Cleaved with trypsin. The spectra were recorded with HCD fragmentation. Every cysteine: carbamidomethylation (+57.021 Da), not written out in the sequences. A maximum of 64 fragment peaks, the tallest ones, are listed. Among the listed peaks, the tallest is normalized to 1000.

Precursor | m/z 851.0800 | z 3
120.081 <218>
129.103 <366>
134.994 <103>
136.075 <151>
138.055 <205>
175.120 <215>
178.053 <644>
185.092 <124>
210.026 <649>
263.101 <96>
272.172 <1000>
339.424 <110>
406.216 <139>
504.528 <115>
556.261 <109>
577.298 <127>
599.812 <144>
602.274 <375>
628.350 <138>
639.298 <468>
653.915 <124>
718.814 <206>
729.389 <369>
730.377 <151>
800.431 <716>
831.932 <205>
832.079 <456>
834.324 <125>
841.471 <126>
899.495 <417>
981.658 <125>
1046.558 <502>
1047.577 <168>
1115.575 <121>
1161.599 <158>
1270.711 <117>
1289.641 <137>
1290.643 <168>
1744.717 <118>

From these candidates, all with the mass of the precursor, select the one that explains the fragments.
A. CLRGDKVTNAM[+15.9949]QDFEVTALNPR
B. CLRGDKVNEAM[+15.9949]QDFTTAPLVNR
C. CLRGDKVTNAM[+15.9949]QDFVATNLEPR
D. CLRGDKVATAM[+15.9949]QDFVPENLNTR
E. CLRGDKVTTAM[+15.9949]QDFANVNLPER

C = CLRGDKVTNAM[+15.9949]QDFVATNLEPR. For the b and y ions, the match counts are 9 for A, 3 for B, 12 for C, 3 for D and 4 for E.

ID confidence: high, 90%
Fragment ions: [(120.081, "immonium F"), (175.120, "y_1"), (263.101, "int. DF"), (272.172, "y_2"), (406.216, "b_7-H2O²⁺"), (602.274, "b_5"), (628.350, "y_5"), (729.389, "y_6"), (730.377, "b_6"), (800.431, "y_7"), (899.495, "y_8"), (1046.558, "y_9"), (1115.575, "b_10"), (1161.599, "y_10"), (1289.641, "y_11"), (1290.643, "y_11+i")]